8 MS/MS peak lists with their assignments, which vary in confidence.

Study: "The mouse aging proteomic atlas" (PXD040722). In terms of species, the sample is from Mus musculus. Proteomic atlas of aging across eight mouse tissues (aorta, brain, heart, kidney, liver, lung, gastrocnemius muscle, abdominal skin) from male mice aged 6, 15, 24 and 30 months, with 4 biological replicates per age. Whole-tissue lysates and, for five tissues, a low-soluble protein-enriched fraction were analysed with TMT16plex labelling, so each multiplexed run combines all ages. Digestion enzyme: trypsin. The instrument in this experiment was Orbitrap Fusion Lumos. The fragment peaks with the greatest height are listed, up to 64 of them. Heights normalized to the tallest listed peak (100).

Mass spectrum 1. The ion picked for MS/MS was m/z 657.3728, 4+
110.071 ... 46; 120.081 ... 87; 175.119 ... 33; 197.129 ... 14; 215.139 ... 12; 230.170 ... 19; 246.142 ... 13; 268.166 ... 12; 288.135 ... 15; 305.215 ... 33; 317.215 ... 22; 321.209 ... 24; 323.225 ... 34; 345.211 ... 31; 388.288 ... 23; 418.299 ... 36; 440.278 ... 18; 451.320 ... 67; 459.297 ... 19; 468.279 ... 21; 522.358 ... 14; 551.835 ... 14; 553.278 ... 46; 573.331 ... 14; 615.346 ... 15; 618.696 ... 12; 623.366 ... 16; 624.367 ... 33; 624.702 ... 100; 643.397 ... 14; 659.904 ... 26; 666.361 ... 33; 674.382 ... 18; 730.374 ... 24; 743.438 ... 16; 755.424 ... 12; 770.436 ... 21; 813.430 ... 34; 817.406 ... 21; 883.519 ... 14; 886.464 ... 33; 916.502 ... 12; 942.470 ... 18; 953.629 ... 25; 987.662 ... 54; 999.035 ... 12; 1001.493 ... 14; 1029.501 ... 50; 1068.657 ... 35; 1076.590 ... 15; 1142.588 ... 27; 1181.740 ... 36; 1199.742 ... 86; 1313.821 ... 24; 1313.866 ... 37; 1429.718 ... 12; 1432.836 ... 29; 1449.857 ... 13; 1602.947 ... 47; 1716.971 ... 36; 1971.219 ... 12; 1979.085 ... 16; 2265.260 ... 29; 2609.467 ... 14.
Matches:
  (+304.21)-IHK(+304.21)PDPWLSEFLSQYR with an M+2 precursor (high)
Matched intensity: 35%
Precursor neutral mass: 2625.462 Da (M+2 peak)
Peaks accounted for: 120.081 [imm(F)], 1199.742 [b5], 987.662 [b3], 1029.501 [y8], 553.278 [y4], 110.071 [imm(H)], 418.299 [b1], 1181.740 [b5-H2O], 813.430 [y6], 305.215 [cleaved tag], 666.361 [y5], 175.119 [y1], 1142.588 [y9], 942.470 [y7]

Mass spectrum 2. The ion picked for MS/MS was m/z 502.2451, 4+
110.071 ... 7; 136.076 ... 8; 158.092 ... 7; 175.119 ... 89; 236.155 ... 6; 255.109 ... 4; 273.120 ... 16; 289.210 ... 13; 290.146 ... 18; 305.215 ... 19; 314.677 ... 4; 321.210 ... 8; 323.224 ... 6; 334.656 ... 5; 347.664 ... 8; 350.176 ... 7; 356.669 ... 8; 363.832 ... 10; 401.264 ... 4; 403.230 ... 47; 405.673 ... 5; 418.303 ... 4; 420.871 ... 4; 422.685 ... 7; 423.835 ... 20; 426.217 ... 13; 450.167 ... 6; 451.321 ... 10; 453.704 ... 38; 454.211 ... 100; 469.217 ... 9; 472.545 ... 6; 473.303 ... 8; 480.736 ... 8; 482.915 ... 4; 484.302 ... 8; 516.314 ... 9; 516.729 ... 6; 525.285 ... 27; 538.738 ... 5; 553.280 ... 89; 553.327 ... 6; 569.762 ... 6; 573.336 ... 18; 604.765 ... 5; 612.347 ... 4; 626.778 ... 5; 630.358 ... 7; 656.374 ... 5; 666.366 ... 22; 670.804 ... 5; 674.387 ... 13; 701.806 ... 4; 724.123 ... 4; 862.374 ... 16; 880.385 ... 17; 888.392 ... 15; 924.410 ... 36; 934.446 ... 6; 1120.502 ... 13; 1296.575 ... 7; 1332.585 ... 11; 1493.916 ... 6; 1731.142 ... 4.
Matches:
  (+304.21)-C(+45.99)VLTTVDPDTGIIDR + a calcium ion in place of two protons (+37.947 Da) (site open) (low)
Precursor neutral mass: 2004.951 Da
Peaks accounted for: 454.211 [b1], 175.119 [y1], 553.280 [b2], 403.230 [y3], 453.704 [y8-H2O^2], 924.410 [y8], 525.285 [a2], 666.366 [b3], 305.215 [cleaved tag], 573.336 [y5], 290.146 [y2], 273.120 [y2-NH3], 674.387 [y6], 426.217 [a1], 1120.502 [y10-H2O], 1332.585 [b9], 516.314 [y4], 158.092 [y1-NH3], 569.762 [y10^2], 656.374 [y6-H2O], 405.673 [y7-NH3^2], 670.804 [y12^2]

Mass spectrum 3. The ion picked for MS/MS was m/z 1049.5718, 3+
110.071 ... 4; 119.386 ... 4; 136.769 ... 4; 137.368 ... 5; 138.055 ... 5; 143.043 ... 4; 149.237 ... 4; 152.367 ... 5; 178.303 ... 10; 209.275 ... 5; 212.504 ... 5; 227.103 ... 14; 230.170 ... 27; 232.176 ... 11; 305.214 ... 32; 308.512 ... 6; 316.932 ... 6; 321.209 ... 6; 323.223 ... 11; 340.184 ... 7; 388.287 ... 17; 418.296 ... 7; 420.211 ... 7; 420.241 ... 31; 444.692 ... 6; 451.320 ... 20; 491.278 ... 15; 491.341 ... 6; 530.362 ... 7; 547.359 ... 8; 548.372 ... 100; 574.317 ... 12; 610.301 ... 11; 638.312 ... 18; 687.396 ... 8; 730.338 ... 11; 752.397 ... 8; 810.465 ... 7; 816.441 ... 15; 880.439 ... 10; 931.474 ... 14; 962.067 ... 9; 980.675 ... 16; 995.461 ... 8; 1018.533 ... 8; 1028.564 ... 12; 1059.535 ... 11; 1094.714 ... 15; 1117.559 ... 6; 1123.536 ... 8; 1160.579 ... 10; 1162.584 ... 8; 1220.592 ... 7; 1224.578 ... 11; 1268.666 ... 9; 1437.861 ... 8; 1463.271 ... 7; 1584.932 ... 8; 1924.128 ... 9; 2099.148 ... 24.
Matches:
  (+304.21)-DAM(+15.99)LEN(+0.98)QTPELFQDVNK(+304.21)PK(+304.21) (fairly high)
Matched intensity: 53%
Precursor neutral mass: 3145.694 Da
Peaks accounted for: 548.372 [y2], 305.214 [cleaved tag], 420.241 [b1], 451.320 [y1], 638.312 [b3], 980.675 [y3], 1094.714 [y4], 816.441 [b5-CH4SO], 491.278 [b2], 931.474 [b6-CH4SO], 574.317 [b3-CH4SO], 730.338 [internal PELFQD], 1224.578 [b8], 880.439 [b5], 1160.579 [b8-CH4SO], 962.067 [y11^2], 687.396 [b4-CH4SO], 1123.536 [b7], 995.461 [b6], 340.184 [internal PEL], 530.362 [y2-H2O]

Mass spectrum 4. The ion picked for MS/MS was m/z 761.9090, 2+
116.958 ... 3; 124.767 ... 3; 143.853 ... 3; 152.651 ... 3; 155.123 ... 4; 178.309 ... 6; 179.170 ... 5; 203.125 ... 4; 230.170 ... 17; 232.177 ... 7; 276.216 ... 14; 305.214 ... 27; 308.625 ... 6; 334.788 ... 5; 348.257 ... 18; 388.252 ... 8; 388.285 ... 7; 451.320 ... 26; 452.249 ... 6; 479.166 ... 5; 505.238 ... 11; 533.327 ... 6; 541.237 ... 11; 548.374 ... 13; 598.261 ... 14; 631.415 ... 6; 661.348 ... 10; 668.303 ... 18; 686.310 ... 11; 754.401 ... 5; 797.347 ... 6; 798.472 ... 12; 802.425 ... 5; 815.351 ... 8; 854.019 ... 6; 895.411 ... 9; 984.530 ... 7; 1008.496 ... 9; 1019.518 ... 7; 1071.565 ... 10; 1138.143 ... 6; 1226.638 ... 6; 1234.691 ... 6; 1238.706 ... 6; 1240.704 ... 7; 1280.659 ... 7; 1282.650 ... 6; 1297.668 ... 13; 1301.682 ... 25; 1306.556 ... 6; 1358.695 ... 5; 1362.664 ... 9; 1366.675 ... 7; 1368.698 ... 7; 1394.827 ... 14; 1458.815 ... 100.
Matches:
  (+304.21)-M(+15.99)SADAM(+31.99)LK(+304.21) (low)
Precursor neutral mass: 1521.803 Da
Peaks accounted for: 305.214 [cleaved tag], 451.320 [y1], 798.472 [y4], 661.348 [b4-CH4SO], 1071.565 [y7], 895.411 [b6-CH4SO], 1008.496 [b7-CH4SO], 984.530 [y6], 452.249 [b1]

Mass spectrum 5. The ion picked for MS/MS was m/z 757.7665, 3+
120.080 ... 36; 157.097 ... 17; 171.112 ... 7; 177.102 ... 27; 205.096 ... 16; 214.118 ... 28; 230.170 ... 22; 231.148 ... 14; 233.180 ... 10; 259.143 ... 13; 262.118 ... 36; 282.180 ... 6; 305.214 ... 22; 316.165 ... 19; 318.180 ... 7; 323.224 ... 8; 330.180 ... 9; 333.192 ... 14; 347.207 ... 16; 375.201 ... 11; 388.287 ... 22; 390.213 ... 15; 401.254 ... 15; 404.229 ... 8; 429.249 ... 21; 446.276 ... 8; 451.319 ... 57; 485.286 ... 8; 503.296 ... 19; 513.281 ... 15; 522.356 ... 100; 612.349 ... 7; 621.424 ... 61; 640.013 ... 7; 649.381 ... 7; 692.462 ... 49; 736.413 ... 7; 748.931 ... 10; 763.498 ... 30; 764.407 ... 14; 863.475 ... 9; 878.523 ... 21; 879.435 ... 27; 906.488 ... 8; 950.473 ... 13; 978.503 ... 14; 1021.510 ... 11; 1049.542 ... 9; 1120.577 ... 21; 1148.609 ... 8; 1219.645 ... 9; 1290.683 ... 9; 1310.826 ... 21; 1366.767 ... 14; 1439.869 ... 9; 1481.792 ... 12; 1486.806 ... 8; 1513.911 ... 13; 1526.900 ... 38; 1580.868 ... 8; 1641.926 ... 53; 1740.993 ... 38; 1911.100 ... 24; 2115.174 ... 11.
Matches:
  GVGFGLVDSEK(+304.21)DAAVAK(+304.21) (high)
Matched intensity: 62%
Precursor neutral mass: 2270.278 Da
Peaks accounted for: 522.356 [y2], 621.424 [y3], 451.319 [y1], 1641.926 [y10], 692.462 [y4], 1740.993 [y11], 1526.900 [y9], 262.118 [internal GFG], 120.080 [imm(F)], 763.498 [y5], 214.118 [b3], 177.102 [internal GF-CO], 1911.100 [y13], 305.214 [cleaved tag], 1310.826 [y7], 878.523 [y6], 157.097 [b2], 205.096 [internal GF], 513.281 [b6-H2O], 764.407 [internal DSEK(+304.21)], 375.201 [internal GFGL], 2115.174 [y15], 1439.869 [y8], 171.112 [internal GL], 318.180 [internal FGL], 612.349 [b7-H2O], 649.381 [internal SEK(+304.21)]

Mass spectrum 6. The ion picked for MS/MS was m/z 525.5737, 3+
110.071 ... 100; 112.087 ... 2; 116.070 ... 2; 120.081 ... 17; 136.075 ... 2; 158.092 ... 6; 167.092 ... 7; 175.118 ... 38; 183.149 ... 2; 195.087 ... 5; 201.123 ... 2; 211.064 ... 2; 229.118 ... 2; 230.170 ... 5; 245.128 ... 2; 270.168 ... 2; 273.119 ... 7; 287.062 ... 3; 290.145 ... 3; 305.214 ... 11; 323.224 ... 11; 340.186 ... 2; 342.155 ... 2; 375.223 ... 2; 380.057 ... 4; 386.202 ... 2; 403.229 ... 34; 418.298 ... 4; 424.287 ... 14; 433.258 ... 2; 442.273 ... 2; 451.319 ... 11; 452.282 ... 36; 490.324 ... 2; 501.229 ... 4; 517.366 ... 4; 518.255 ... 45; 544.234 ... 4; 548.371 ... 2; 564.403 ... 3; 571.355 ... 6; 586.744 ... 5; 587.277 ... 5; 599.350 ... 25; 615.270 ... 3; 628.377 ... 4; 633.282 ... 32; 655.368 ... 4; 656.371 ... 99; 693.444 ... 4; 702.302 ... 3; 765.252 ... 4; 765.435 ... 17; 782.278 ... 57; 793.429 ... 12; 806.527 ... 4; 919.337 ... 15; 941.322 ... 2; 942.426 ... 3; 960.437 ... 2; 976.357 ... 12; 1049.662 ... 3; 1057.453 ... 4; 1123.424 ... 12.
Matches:
  [+304.2071]-FFGHC[+45.9877]N[+0.9840]DLDR (fairly high)
Precursor neutral mass: 1573.699 Da
Peaks accounted for: 110.071 [imm(H)], 656.371 [b3], 782.278 [y6], 518.255 [y4], 175.118 [y1], 452.282 [b1], 403.229 [y3], 633.282 [y5], 599.350 [b2], 120.081 [imm(F)], 765.435 [a4], 919.337 [y7], 424.287 [a1], 793.429 [b4], 976.357 [y8], 1123.424 [y9], 305.214 [cleaved tag], 273.119 [y2-NH3], 167.092 [internal GH-CO], 158.092 [y1-NH3], 571.355 [a2], 586.744 [b7^2], 195.087 [internal GH], 765.252 [y6-NH3], 380.057 [internal C[+45.9877]N[+0.9840]D], 628.377 [a3], 501.229 [y4-NH3], 1057.453 [b6], 290.145 [y2], 287.062 [internal HC[+45.9877]], 942.426 [b5], 615.270 [y5-H2O], 342.155 [internal FGH], 386.202 [y3-NH3], 112.087 [imm(R-NH3)], 201.123 [internal DL-CO], 229.118 [internal DL]

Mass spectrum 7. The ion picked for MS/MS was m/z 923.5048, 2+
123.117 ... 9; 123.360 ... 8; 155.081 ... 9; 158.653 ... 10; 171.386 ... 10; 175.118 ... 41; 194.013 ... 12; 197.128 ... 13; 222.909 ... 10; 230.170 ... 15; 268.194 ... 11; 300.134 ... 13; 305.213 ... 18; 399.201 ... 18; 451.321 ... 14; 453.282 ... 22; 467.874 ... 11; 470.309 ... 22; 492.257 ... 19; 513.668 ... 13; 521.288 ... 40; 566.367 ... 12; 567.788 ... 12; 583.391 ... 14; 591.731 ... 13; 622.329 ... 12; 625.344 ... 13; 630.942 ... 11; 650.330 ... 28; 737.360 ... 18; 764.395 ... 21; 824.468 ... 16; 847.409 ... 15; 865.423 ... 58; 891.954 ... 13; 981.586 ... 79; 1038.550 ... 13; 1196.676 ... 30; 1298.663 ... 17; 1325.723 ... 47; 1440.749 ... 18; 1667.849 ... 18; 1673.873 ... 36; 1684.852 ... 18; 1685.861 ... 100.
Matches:
  (+304.21)-TDESQPW(+15.99)VLPVVR (low)
  (+304.21)-TDESQP(+15.99)WVLPVVR (very low)
The peaks do not settle the modification site.
Precursor neutral mass: 1844.995 Da
Peaks accounted for (best match): 981.586 [y8], 865.423 [b5], 1325.723 [y11], 175.118 [y1], 521.288 [b2], 1196.676 [y10], 650.330 [b3], 453.282 [y4-NH3], 470.309 [y4], 305.213 [cleaved tag], 737.360 [b4], 1440.749 [y12], 399.201 [internal PW(+15.99)V], 847.409 [b5-H2O], 583.391 [y5], 300.134 [internal PW(+15.99)], 197.128 [internal PV], 622.329 [a3], 566.367 [y5-NH3]

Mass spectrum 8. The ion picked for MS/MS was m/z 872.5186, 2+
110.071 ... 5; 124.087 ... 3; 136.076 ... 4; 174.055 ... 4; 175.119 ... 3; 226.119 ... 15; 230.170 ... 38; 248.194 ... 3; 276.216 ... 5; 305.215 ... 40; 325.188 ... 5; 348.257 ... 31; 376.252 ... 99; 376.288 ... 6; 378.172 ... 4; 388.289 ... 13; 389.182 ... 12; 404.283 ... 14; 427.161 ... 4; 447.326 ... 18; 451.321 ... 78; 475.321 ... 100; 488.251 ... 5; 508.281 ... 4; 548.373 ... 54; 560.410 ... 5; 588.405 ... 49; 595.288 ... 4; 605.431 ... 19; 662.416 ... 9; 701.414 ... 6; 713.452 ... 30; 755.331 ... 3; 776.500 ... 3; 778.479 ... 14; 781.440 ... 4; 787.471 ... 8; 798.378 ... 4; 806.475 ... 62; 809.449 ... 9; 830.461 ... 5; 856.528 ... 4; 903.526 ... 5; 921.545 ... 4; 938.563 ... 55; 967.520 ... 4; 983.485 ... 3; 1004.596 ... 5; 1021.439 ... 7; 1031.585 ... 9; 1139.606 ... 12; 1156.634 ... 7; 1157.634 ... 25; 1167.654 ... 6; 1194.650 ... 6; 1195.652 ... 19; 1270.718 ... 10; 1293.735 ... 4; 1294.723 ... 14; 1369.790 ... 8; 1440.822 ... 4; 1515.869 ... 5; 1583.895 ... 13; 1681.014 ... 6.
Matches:
  (+304.21)-AVIW(+31.99)PQYVK(+304.21) (fairly high)
Matched intensity: 63%
Precursor neutral mass: 1743.023 Da
Peaks accounted for: 475.321 [b2], 376.252 [b1], 451.321 [y1], 806.475 [b4], 938.563 [y5], 588.405 [b3], 305.215 [cleaved tag], 348.257 [a1], 713.452 [y3], 447.326 [a2], 226.119 [internal PQ], 778.479 [a4], 1139.606 [y6-NH3], 389.182 [internal PQY], 1031.585 [b6], 1156.634 [y6], 1194.650 [b7], 560.410 [a3], 488.251 [internal PQYV], 903.526 [b5], 921.545 [y5-NH3], 136.076 [imm(Y)]